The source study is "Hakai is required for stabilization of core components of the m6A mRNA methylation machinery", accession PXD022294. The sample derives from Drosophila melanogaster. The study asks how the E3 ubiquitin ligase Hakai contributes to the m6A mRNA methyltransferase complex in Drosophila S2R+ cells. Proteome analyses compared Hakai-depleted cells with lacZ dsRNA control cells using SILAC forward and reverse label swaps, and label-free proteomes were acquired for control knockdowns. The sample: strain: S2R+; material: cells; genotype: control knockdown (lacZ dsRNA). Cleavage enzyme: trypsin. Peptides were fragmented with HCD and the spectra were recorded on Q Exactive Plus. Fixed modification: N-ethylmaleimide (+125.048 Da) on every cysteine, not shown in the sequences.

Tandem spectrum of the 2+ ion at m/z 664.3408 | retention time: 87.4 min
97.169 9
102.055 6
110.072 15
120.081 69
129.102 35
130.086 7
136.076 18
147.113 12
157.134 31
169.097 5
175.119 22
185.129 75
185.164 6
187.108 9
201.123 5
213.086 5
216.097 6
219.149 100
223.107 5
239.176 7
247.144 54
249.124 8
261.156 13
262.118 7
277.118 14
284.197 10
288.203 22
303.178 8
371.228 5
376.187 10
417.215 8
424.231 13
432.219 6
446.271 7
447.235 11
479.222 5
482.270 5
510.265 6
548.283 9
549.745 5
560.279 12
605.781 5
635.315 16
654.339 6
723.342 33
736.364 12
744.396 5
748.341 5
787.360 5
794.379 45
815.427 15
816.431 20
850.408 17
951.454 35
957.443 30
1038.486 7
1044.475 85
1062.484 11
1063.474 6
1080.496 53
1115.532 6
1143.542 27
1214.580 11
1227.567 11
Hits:
#1 IAVSYAYQEQR	probable, 90%
PTMs: none
Molecular formula: C59H90N16O19
Precursor mass error: +7.7 ppm
Bonds covered: 10 of 10
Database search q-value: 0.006
Measured neutral mass: 1326.667 Da
Residues whose order the peaks leave open: none
Fragment annotation: 102.055 imm E | 136.076 imm Y | 157.134 a2 | 175.119 y1 | 185.129 b2 | 284.197 b3 | 303.178 y2 | 371.228 b4 | 432.219 y3 | 479.222 y7++ | 560.279 y4 | 723.342 y5 | 794.379 y6 | 957.443 y7 | 1044.475 y8 | 1143.542 y9 | 1214.580 y10